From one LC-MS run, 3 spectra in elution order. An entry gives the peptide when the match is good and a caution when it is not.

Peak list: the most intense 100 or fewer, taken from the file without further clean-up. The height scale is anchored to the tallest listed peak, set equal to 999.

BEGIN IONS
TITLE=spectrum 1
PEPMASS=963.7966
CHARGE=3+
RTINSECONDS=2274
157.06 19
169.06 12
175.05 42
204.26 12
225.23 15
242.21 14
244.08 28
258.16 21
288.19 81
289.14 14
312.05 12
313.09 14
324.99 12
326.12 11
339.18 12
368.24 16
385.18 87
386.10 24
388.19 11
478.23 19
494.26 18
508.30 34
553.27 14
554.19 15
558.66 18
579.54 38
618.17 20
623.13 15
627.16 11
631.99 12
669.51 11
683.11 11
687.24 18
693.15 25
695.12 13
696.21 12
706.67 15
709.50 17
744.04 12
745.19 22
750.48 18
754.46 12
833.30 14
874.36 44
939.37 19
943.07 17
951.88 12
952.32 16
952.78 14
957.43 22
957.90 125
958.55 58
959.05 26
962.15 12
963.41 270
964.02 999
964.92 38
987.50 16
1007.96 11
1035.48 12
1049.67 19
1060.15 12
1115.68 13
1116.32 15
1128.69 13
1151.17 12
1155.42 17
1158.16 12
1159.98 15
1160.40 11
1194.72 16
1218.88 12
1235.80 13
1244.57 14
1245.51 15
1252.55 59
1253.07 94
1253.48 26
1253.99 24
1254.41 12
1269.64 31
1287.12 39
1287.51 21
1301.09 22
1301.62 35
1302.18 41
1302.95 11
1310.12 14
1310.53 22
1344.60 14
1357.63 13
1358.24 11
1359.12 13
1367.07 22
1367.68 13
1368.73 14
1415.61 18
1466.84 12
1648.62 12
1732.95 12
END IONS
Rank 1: RLDGESSELQEQMVEQQQRAEELR via the M+1 peak (tentative, 60%); else RLDGESSELQ(deam)EQMVEQQQRAEELR (speculative, 25%); else RLDGESSELQEQ(deam)MVEQQQRAEELR (speculative, 10%)
The 1 Da shift has two readings: isotope or deamidation.
From protein: Myosin-14 (MYH14, Q7Z406) | Species: Homo sapiens
What each peak is, taking the likeliest candidate:
157.06  y1-H2O
175.05  y1
242.21  a2
288.19  y2
385.18  b3
386.10  b3 M+1
494.26  b9++
553.27  b5-H2O
554.19  b5-NH3
579.54  y9++
687.24  b12++
874.36  b8
957.43  p-H2O+++
987.50  b9
1007.96  y16++
1116.32  y18++
1159.98  y19++
1244.57  b11
1253.07  y21++
1310.53  y22++
1367.07  y23++
1367.68  y11-H2O

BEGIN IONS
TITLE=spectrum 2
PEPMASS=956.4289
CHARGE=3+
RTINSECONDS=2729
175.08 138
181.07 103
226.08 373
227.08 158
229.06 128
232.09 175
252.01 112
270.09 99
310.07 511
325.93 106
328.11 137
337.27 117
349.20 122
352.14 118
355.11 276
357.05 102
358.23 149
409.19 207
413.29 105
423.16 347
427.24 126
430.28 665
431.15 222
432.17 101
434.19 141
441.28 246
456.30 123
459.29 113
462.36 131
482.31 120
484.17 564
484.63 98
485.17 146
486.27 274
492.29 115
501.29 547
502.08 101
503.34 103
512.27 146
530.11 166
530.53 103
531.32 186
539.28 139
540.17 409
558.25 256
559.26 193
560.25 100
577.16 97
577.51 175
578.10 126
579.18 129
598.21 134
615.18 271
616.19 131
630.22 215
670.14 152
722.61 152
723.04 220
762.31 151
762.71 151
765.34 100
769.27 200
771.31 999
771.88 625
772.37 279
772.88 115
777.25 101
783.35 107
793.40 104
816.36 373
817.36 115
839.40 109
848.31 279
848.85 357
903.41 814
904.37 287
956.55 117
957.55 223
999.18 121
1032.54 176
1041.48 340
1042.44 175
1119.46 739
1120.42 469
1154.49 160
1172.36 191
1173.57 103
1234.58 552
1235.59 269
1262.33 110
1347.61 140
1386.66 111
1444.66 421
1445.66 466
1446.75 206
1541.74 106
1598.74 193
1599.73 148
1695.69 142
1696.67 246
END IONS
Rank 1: MPETVPQEEMPGPPLN(deam)SESGEEAPTGR (firm, 98%)
Matched intensity: 48% | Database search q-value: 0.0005 | From protein: DNA-directed RNA polymerase I subunit RPA34 (POLR1G, O15446) | Species: Homo sapiens
What each peak is:
175.08  y1
229.06  b2
232.09  y2
358.23  b3
430.28  y4
431.15  y4 M+1
459.29  b4
501.29  y5
540.17  b5-H2O
558.25  b5
630.22  y6
723.04  y14++
765.34  b7-H2O
771.31  y15++
783.35  b7
816.36  y8
848.85  y17++
903.41  y9
904.37  y9 M+1
1032.54  y10
1041.48  b9
1042.44  b9 M+1
1119.46  y11
1120.42  y11 M+1
1154.49  b10-H2O
1234.58  y12
1235.59  y12 M+1
1347.61  y13
1444.66  y14
1445.66  y14 M+1
1541.74  y15
1598.74  y16
1599.73  y16 M+1
1695.69  y17

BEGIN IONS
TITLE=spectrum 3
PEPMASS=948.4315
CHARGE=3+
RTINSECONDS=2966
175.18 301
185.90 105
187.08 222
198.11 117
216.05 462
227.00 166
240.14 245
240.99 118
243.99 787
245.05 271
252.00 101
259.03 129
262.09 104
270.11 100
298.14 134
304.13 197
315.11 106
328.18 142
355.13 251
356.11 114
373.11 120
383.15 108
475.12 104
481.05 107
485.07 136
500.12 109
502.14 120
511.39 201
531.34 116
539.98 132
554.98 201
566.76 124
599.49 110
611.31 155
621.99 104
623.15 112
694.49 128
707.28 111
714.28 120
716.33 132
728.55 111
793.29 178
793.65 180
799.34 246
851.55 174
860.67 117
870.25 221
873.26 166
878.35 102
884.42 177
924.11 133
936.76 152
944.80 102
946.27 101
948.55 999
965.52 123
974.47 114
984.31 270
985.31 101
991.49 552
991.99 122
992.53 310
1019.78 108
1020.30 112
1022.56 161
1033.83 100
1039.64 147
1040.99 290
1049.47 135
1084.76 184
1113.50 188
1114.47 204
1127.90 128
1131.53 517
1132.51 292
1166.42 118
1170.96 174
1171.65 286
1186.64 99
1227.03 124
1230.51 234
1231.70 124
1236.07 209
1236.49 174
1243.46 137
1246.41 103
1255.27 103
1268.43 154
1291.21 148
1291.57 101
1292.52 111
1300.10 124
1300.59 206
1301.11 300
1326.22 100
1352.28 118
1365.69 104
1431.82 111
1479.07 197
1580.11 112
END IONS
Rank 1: GWEEDEDPERKGAIVFNATSEFC(cam)R via the M+1 peak (firm, 99%)
Matched intensity: 32% | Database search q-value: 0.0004 | From protein: U4/U6.U5 tri-snRNP-associated protein 1 (SART1, O43290) | Species: Homo sapiens
What each peak is:
175.18  y1
216.05  a2
243.99  b2
355.13  b3-H2O
373.11  b3
502.14  b4
611.31  y4
799.34  y6
870.25  y7
878.35  y15++
984.31  y8
985.31  y8 M+1
991.49  y17++
1022.56  b18++
1049.47  y18++
1113.50  y19++ or y9-H2O
1131.53  y9
1132.51  y9 M+1
1170.96  y20++
1230.51  y10
1231.70  y10 M+1
1243.46  b10
1300.10  y22++

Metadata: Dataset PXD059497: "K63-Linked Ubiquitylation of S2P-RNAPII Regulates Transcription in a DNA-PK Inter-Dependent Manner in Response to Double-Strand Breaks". This sample is of Homo sapiens origin. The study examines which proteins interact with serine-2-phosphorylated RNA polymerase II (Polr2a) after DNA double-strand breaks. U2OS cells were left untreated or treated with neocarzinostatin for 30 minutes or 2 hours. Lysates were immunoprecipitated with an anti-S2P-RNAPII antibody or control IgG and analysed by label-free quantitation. Sample details: strain: U2OS; material: cell lysate immunoprecipitate; treatment: neocarzinostatin; time: 30 min; antibody: S2P-RNAPII; extract: immunoprecipitation, on-bead digestion. Digestion enzyme: trypsin. Note that the data were acquired on Orbitrap Fusion Lumos with HCD fragmentation. Fragments were measured at unit resolution, so match them within 0.5 m/z.